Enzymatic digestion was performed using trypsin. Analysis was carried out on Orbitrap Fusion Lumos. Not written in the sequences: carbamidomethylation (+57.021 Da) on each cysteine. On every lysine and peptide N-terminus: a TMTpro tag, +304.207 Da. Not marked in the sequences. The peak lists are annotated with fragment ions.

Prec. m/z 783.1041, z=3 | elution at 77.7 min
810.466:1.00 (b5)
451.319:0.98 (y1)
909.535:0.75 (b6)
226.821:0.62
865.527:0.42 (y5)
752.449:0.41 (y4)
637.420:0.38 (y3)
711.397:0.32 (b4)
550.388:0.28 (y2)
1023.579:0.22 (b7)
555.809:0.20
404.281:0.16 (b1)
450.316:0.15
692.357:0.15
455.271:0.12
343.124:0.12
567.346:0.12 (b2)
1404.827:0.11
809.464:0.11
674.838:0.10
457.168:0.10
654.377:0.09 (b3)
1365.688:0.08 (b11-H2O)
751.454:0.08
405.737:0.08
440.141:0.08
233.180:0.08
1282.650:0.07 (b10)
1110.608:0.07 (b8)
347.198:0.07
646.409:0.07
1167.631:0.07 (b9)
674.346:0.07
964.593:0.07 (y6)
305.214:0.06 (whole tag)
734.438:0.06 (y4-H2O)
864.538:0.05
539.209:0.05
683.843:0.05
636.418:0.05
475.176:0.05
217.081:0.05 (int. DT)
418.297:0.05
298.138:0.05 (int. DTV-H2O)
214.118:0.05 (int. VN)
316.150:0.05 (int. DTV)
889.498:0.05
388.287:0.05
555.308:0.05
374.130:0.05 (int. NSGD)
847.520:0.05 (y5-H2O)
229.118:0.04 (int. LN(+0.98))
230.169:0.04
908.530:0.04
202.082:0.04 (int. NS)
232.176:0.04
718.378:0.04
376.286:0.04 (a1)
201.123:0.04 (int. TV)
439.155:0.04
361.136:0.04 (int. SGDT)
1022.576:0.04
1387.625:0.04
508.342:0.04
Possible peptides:
- VYSGVVNSGDTVLN(+0.98)SVK (99%)
Mods: deamidation on N14
Theoretical neutral mass: 2346.2928 Da
Intensity explained: 66%
Bond coverage: 16 of 16
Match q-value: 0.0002
Precursor neutral mass: 2346.290 Da
Residues whose order the peaks leave open: none